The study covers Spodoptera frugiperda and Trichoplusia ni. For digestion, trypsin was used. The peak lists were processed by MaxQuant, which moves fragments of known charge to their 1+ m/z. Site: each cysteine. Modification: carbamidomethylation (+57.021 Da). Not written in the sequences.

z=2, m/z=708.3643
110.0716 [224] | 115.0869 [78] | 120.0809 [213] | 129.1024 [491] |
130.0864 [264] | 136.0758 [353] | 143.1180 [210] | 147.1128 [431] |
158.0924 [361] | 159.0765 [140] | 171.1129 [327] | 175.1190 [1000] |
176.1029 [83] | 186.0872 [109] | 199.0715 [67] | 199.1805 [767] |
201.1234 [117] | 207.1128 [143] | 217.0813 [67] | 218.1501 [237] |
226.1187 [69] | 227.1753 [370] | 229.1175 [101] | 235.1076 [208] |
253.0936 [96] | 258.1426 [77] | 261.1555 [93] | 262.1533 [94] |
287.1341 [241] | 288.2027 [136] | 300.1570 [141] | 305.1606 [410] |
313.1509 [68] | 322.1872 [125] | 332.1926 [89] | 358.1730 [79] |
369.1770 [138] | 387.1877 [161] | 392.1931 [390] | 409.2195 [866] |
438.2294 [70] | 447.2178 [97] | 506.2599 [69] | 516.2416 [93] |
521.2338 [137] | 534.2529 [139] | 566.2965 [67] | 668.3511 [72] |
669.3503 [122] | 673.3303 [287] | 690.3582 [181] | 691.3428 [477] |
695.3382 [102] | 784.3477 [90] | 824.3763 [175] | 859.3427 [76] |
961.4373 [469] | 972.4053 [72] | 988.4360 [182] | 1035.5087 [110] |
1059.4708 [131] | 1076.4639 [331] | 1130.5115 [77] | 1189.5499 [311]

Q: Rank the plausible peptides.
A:
1. LIIDHEEQGYAK, 0.99

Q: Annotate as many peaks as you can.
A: {"110.0716": "H immonium", "129.1024": "y1-H2O", "130.0864": "y1-NH3", "136.0758": "Y immonium", "147.1128": "y1", "199.1805": "a2", "201.1234": "y2-NH3", "218.1501": "y2", "227.1753": "b2", "566.2965": "y5", "695.3382": "y6", "824.3763": "y7", "961.4373": "y8", "1035.5087": "b9", "1076.4639": "y9", "1189.5499": "y10"}

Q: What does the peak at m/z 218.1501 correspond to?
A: Identity of m/z 218.1501: y2 - the last 2 residues (AK), charge 1+.